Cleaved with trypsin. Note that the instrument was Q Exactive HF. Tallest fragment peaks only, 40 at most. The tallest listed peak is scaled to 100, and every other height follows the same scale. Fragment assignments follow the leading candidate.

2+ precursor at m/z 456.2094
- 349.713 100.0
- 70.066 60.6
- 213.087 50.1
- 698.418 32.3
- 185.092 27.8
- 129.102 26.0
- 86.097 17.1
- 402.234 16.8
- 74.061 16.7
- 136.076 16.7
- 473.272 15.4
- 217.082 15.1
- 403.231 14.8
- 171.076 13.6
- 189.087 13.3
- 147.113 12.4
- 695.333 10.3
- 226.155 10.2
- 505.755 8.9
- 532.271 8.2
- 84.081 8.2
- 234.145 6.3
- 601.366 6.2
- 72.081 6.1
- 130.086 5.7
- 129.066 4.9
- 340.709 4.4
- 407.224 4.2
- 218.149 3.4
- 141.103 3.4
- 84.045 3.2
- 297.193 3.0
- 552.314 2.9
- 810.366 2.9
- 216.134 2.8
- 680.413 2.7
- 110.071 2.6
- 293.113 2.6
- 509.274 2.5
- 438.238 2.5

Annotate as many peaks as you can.
y1-18	129.10
a1	74.06
imm. Y	136.08
b2	217.08
y4	403.23
a2	189.09
y1	147.11
y6	695.33
y5	532.27
imm. K-17	84.08
y1-17	130.09
y2	218.15
imm. E-18	84.05
y7	810.37

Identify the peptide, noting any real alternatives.
TDYEGQAK
Estimated confidence: 99%
Could also be: none

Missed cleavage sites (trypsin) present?
There are none.

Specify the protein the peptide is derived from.
Acylglycerol kinase, mitochondrial (AGK, A6QR07), residues 100 to 107.